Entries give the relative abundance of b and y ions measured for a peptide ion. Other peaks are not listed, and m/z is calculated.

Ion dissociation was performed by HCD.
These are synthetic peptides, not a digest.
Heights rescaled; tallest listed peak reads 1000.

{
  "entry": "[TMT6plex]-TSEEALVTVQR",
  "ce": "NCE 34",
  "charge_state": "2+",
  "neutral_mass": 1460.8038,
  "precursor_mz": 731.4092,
  "mass": [175.119, 303.178, 331.218, 402.246, 418.250, 503.294, 547.292, 602.362, 676.335, 715.446, 747.372, 786.483, 860.456, 915.526, 959.525, 1044.568, 1060.572, 1131.600, 1159.641, 1287.699],
  "i": [1000, 140, 380, 80, 140, 180, 290, 130, 510, 90, 710, 370, 690, 230, 370, 110, 170, 260, 60, 150],
  "annotation": ["y1", "y2", "b1", "y3", "b2", "y4", "b3", "y5", "b4", "y6", "b5", "y7", "b6", "y8", "b7", "y9", "b8", "y10", "b9", "b10"]
}

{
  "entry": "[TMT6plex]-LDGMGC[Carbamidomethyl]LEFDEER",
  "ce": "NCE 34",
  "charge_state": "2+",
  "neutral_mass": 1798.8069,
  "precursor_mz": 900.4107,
  "mass": [175.119, 304.162, 343.254, 433.204, 458.281, 515.303, 548.231, 646.343, 695.299, 703.365, 824.342, 863.395, 937.426, 976.479, 1097.457, 1105.522, 1154.478, 1252.590, 1285.519, 1342.540, 1367.617, 1457.567, 1496.660, 1625.703],
  "i": [510, 590, 320, 860, 1000, 160, 70, 210, 240, 100, 70, 270, 60, 180, 40, 330, 150, 80, 50, 610, 320, 180, 100, 70],
  "annotation": ["y1", "y2", "b1", "y3", "b2", "b3", "y4", "b4", "y5", "b5", "y6", "b6", "y7", "b7", "y8", "b8", "y9", "b9", "y10", "y11", "b10", "y12", "b11", "b12"]
}

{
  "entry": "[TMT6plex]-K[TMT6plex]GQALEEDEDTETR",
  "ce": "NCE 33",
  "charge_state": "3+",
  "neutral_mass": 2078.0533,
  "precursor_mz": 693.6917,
  "mass": [175.119, 276.167, 294.218, 322.728, 386.758, 405.209, 422.276, 478.818, 506.257, 543.340, 587.428, 607.861, 621.284, 665.374, 729.896, 750.326, 772.508, 787.409, 837.933, 843.545, 865.353, 902.454, 952.978, 956.629, 994.396, 1123.439, 1236.523, 1307.560, 1492.640],
  "i": [180, 670, 50, 40, 280, 20, 330, 350, 570, 390, 40, 250, 100, 710, 260, 260, 20, 1000, 160, 40, 130, 430, 120, 30, 140, 170, 90, 50, 30],
  "annotation": ["y1", "y2", "b1 2+", "b2 2+", "b3 2+", "y3", "b4 2+", "b5 2+", "y4", "b6 2+", "b1", "b7 2+", "y5", "b8 2+", "b9 2+", "y6", "b3", "b10 2+", "b11 2+", "b4", "y7", "b12 2+", "b13 2+", "b5", "y8", "y9", "y10", "y11", "y13"]
}

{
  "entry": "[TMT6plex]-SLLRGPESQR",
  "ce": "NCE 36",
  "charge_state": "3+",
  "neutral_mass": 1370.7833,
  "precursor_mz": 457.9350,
  "mass": [175.119, 303.178, 308.656, 317.202, 337.167, 350.239, 378.750, 390.210, 415.217, 427.276, 430.286, 471.759, 491.798, 519.252, 528.301, 535.314, 543.370, 599.343, 616.305, 673.326, 699.471, 982.588, 1069.620],
  "i": [770, 70, 270, 270, 80, 520, 160, 550, 40, 60, 1000, 80, 750, 270, 120, 380, 440, 440, 420, 1000, 10, 10, 20],
  "annotation": ["y1", "y2", "y5 2+", "b1", "y6 2+", "b4 2+", "b5 2+", "y3", "y7 2+", "b6 2+", "b2", "y8 2+", "b7 2+", "y4", "y9 2+", "b8 2+", "b3", "b9 2+", "y5", "y6", "b4", "b7", "b8"]
}